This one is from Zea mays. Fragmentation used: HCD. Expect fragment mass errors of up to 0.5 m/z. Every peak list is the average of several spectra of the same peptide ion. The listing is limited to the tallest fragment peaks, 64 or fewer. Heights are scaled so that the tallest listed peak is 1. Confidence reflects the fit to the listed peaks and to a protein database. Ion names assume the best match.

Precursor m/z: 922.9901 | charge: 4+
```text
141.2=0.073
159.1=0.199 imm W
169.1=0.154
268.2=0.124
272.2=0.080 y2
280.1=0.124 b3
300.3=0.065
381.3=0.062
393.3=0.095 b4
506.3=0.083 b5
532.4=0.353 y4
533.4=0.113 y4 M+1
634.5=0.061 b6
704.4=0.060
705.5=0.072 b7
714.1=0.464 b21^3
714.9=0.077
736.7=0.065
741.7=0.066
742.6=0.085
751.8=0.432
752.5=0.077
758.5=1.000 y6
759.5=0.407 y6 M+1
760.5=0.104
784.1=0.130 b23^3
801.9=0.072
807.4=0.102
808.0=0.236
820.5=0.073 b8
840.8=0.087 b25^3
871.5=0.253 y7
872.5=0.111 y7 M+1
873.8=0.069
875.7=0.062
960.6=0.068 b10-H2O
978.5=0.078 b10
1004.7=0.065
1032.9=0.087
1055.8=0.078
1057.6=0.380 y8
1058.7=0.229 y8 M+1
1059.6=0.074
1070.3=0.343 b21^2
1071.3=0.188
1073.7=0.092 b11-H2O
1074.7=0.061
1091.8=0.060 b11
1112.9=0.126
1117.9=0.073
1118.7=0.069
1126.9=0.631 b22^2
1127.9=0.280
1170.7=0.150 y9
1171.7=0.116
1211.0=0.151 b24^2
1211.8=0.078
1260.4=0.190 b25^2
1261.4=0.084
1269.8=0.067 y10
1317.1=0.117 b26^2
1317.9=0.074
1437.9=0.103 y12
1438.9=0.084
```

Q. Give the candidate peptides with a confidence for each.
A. AAHLLQADGTIPIHHAGASYNLPAVIWLPEPYPR [99%]

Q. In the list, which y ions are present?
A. y2, y4, y6, y7, y8, y9, y10 and y12.

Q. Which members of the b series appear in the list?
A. b3, b4, b5, b6, b7, b8, b10, b11, b21, b22, b23, b24, b25 and b26.

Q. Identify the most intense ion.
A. The ion observed at m/z 758.5 is y6. It represents the last 6 residues (PEPYPR), charge 1+.

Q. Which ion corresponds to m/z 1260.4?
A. The signal at m/z 1260.4 corresponds to b25^2, namely the first 25 residues (AAHLLQADGTIPIHHAGASYNLPAV), charge 2+.